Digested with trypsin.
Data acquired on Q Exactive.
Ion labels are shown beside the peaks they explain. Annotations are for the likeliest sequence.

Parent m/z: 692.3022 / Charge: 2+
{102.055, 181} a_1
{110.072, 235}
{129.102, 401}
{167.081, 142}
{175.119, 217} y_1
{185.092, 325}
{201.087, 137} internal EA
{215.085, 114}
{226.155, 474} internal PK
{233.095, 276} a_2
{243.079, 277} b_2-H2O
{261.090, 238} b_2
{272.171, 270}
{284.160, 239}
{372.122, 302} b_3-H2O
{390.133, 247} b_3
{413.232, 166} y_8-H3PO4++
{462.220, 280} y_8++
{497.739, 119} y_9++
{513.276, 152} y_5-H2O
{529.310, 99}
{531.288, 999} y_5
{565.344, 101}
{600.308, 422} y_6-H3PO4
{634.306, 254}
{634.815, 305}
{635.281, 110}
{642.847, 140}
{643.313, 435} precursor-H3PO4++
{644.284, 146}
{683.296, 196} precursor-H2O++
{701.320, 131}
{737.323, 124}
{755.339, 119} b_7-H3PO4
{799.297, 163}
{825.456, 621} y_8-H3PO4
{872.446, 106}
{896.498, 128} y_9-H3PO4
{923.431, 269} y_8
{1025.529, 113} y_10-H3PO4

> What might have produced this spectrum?
EMEAPKS[Phospho]PGTTR
Estimated confidence: 98%

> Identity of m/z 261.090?
Identity of m/z 261.090: b_2 - the first 2 residues (EM), charge 1+.

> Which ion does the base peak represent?
The identity of the m/z 531.288 peak is y_5: the last 5 residues (PGTTR), charge 1+.

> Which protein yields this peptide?
Synaptojanin-1 (SYNJ1, F7DSU6, Macaca mulatta), residues 1196 to 1207 (not unique: other genes encoding it, 1).